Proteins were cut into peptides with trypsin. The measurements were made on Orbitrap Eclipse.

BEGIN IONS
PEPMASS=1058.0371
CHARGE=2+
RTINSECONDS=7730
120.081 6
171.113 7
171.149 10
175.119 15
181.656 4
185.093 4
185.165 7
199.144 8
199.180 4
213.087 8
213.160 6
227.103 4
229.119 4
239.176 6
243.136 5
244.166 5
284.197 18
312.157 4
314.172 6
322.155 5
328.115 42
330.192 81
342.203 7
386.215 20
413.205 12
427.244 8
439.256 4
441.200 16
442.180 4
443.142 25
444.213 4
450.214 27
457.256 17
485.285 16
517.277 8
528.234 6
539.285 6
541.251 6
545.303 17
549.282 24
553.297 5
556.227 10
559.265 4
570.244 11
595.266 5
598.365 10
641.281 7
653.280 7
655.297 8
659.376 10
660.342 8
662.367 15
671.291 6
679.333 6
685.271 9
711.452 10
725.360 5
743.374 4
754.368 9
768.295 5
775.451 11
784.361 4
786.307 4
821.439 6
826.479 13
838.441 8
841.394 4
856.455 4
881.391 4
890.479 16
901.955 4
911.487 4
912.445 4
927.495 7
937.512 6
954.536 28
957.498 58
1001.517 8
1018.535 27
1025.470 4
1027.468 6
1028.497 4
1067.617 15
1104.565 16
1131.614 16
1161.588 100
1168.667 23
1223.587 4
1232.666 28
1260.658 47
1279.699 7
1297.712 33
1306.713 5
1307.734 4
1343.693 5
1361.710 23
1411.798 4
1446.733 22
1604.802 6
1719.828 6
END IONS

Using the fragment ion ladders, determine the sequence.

Given a precursor m/z of 1058.0371 and a charge of 2+, the neutral mass equals 2114.060 Da.

Series: y; read from: C-terminus; start: water plus a proton (19.018):
y1 175.119: +156.101 = R
y2 322.155: +147.036 = M(+15.99)
y 450.214: +128.059 = maybe Q, or A + G; order not shown
y 549.282: +99.068 = V
y 662.367: +113.085 = L/I
y 775.451: +113.084 = L/I
y 890.479: +115.028 = D
y 1018.535: +128.056 = Q
y 1131.614: +113.079 = L/I
y 1232.666: +101.052 = T
y 1361.710: +129.044 = E
Whole peptide (MH+) minus the last y ion: 753.36 = unidentified residues

b ions in order from the N-terminus, measured from a proton (1.007):
b2 199.144: +198.137 = a gap consistent with V + V
b3 314.172: +115.028 = D
b 641.281: +327.109 = unidentified residues
b 754.368: +113.087 = L/I

Combined: <gap 198.137>D<gap 327.109>LETLQDLLV<gap 128.059>M[Oxidation]R. These steps give only the mass of each gap. L stands for leucine or isoleucine, which have the same mass.

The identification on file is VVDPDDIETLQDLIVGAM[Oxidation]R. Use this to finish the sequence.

198.137: VV, 198.137 by calculation
327.109: PDD, 327.107 by calculation
128.059: GA, 128.059 by calculation
The peptide's calculated mass is 2114.057 Da.

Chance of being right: 99%
Peak labels: 328.115: DPD internal, 1297.712: y_12-CH4SO, 1232.666: y_11, 954.536: y_9-CH4SO, 1018.535: y_9, 450.214: y_4, 443.142: DPDD internal, 549.282: y_5, 1168.667: y_11-CH4SO, 1361.710: y_12, 386.215: y_4-CH4SO, 485.285: y_5-CH4SO, 441.200: PDDI internal, 1131.614: y_10, 890.479: y_8, 175.119: y_1, 1067.617: y_10-CH4SO, 662.367: y_6, 826.479: y_8-CH4SO, 775.451: y_7, 570.244: PDDIE internal, 711.452: y_7-CH4SO, 598.365: y_6-CH4SO, 171.149: a_2, 754.368: b_7, 1001.517: y_9-NH3, 199.144: b_2, 342.203: DLI internal, 641.281: b_6, 671.291: PDDIET internal, 314.172: b_3, 1343.693: y_12-H2O, 322.155: y_2, 312.157: VDP internal
Probable co-eluting peptide: VALIDGTWVGFPTVDQIER/2 at m/z 1058.56, with 171.113: b_2, 284.197: b_3, 545.303: y_4, 856.455: b_8, 957.498: y_8, 1104.565: y_9, 1161.588: y_10, 1260.658: y_11, 1446.733: y_12, 1604.802: y_14, 1719.828: y_15